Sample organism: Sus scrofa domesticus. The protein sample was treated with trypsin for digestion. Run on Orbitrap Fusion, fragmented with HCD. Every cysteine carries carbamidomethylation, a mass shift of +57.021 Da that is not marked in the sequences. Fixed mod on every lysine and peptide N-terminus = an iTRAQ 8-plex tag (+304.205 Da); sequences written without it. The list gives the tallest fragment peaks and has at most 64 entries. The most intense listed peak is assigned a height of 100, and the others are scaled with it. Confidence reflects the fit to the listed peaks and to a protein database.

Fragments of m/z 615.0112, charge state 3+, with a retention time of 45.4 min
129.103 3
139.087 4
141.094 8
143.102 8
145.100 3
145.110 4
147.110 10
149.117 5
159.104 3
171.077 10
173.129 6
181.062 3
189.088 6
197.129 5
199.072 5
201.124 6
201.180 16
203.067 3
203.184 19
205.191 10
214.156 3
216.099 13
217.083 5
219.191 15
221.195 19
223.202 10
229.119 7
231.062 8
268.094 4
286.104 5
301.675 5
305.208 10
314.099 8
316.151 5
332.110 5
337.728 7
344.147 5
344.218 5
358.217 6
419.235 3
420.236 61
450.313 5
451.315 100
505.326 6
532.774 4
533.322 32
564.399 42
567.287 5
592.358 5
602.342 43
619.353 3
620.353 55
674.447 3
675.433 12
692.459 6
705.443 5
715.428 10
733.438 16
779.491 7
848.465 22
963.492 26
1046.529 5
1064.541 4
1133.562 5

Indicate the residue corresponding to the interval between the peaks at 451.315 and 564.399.
Delta = 113.084; match: leucine or isoleucine (L/I) (residue mass 113.084).

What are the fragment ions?
451.315 y1 +K
564.399 y2 +I
692.459 y3 +Q
779.491 y4 +S
420.236 b1 +D
533.322 b2 +L
620.353 b3 +S
733.438 b4 +I
848.465 b5 +D
963.492 b6 +D
1064.541 b7 +T
674.447 y3-H2O
675.433 y3-NH3
602.342 b3-H2O
715.428 b4-H2O
1046.529 b7-H2O
1133.562 b8-H2O
505.326 a2
592.358 a3
705.443 a4
171.077 int. TS-H2O
173.129 int. LS-CO
189.088 int. TS
199.072 int. DT-H2O
201.124 int. LS
203.067 int. DD-CO
216.099 int. SQ
217.083 int. DT
229.119 int. ID
231.062 int. DD
314.099 int. DDT-H2O
316.151 int. SID
332.110 int. DDT
344.147 int. IDD

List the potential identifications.
  DLSIDDTSQIK (99%)

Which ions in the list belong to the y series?
y1, y2, y3 and y4.

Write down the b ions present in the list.
b1, b2, b3, b4, b5, b6 and b7.

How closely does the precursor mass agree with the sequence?
The mass error is -4.2 ppm, as the calculated m/z is 615.0138.

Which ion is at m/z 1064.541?
m/z: 1064.541 | Ion: b7 | Description: the first 7 residues (DLSIDDT), charge 1+